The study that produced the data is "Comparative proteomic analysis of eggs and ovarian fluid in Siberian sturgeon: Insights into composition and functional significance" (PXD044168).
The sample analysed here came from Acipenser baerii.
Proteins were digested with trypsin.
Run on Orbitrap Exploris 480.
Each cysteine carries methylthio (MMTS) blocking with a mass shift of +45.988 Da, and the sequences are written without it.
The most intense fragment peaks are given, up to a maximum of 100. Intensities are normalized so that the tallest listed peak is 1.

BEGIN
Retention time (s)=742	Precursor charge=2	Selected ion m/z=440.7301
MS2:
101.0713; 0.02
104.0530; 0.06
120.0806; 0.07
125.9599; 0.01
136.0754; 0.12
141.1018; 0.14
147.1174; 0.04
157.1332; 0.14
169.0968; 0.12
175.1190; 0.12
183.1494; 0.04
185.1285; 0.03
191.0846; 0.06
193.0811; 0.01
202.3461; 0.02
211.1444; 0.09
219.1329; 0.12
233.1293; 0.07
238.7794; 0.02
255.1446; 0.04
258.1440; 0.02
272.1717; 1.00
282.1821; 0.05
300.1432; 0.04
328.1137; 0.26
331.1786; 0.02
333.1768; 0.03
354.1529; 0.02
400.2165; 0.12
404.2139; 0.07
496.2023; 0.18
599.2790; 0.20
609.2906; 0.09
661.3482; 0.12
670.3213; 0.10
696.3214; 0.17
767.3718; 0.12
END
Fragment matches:
* 141.1018 = int(PA-CO)
* 169.0968 = int(PA)
* 175.1190 = y1
* 183.1494 = a2
* 211.1444 = b2
* 255.1446 = y2-NH3
* 272.1717 = y2
* 282.1821 = b3
* 300.1432 = y5++
* 328.1137 = int(PDD)
* 496.2023 = int(PAPDD)
* 599.2790 = y5
* 609.2906 = b6
* 670.3213 = y6
* 767.3718 = y7
Suggested sequence: IPAPDDPR
Confidence in the match: near certain
Molecular formula: C38H61N11O13
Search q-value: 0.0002
Protein: Alpha-1,4 glucan phosphorylase (PYGM, A0AAD8CRJ0)